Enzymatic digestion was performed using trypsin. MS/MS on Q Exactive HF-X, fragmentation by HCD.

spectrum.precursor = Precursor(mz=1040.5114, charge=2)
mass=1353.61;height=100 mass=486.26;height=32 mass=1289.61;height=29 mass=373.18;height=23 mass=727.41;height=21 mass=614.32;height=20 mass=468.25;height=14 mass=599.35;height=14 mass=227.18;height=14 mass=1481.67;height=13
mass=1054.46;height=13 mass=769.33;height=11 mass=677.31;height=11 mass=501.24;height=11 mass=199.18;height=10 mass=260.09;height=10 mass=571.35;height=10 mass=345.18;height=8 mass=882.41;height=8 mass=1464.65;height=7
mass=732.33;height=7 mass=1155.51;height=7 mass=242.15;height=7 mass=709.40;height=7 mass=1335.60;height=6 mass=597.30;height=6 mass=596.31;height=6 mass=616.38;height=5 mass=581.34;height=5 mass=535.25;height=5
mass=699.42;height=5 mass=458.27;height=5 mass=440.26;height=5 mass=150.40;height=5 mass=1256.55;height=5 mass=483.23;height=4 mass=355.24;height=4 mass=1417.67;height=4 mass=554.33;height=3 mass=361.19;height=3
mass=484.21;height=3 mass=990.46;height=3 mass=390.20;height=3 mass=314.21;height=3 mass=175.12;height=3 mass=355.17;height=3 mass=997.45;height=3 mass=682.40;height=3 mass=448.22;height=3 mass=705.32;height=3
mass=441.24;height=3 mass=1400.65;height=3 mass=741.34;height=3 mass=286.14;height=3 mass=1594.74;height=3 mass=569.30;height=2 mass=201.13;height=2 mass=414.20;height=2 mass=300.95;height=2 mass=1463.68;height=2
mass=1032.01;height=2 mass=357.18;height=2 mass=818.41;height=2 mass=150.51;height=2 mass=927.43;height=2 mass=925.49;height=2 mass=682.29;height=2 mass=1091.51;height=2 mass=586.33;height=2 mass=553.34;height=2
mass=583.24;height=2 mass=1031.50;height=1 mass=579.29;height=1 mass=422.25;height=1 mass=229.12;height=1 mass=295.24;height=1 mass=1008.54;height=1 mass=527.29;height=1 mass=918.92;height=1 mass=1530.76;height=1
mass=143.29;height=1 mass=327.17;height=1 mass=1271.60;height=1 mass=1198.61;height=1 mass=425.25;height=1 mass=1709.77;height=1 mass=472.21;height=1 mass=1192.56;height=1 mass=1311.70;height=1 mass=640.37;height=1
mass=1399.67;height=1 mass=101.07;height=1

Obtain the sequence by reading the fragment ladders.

From precursor m/z 1040.5114 and charge 2+, the neutral mass comes to 2079.008 Da.

In the y series, reading runs from the C-terminus and begins at water plus a proton (19.018):
y1 175.12: +156.10 = R
y 361.19: +186.07 = possibly W, or A + D, or E + G (order not shown)
y 448.22: +87.03 = S
y 535.25: +87.03 = S
y 682.29: +147.04 = M(+15.99)
y 769.33: +87.04 = S
y 882.41: +113.08 = L/I
y 997.45: +115.04 = D
y 1054.46: +57.01 = G
y 1155.51: +101.05 = T
y 1256.55: +101.04 = T
y 1353.61: +97.06 = P
y 1481.67: +128.06 = Q
Whole peptide (MH+) minus the last y ion: 598.35 = a stretch of undetermined residues

The b ions, taken from the N-terminus, build up from a proton (1.007):
b2 227.18: +226.17 = a gap consistent with L/I + L/I
b3 314.21: +87.03 = S
b5 486.26: +172.05 = possibly D + G (order not shown)
b6 599.35: +113.09 = L/I
b7 727.41: +128.06 = Q
b 1198.61: +471.20 = a stretch of undetermined residues
b 1311.70: +113.09 = L/I

The steps fix (226.17 Da)S(172.05 Da)LQPTTGDLSM[Oxidation]SS(186.07 Da)R, where a mass stands for residues that they leave open. L is written for L/I.

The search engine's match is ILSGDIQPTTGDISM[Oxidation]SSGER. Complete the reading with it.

The gap of 226.17 is IL, calculated 226.168.
The gap of 172.05 is GD, calculated 172.048.
The gap of 186.07 is GE, calculated 186.064.
The peptide's calculated mass is 2078.979 Da.

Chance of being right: 0.99
Ions assigned:
ion	m/z
y1 +R	175.12
y3 +GE	361.19
y4 +S	448.22
y5 +S	535.25
y6 +M[Oxidation]	682.29
y7 +S	769.33
y8 +I	882.41
y9 +D	997.45
y10 +G	1054.46
y11 +T	1155.51
y12 +T	1256.55
y13 +P	1353.61
y13++	677.31
y14 +Q	1481.67
y14++	741.34
y18++	927.43
b2 +IL	227.18
b3 +S	314.21
b5 +GD	486.26
b6 +I	599.35
b7 +Q	727.41
b12	1198.61
b13 +I	1311.70
y7-CH4SO	705.32
y8-CH4SO	818.41
y10-CH4SO	990.46
y11-CH4SO	1091.51
y12-CH4SO	1192.56
y13-CH4SO	1289.61
y13-H2O	1335.60
y14-CH4SO	1417.67
y14-H2O	1463.68
y14-NH3	1464.65
y14-H2O++	732.33
y15-CH4SO	1530.76
y18-NH3++	918.92
b5-H2O	468.25
b6-H2O	581.34
b7-H2O	709.40
a2	199.18
a5	458.27
a6	571.35
a7	699.42
precursor-H2O++	1031.50
internal LS	201.13
internal DI	229.12
internal IQ	242.15
internal SGD	260.09
internal GDI	286.14
internal QPT	327.17
internal DIQ	357.18
internal LSGD	373.18
internal GDIQ	414.20
internal IQPT	440.26
internal PTTGD	472.21
Imm-Q	101.07
precursor-H2O++ isotope	1032.01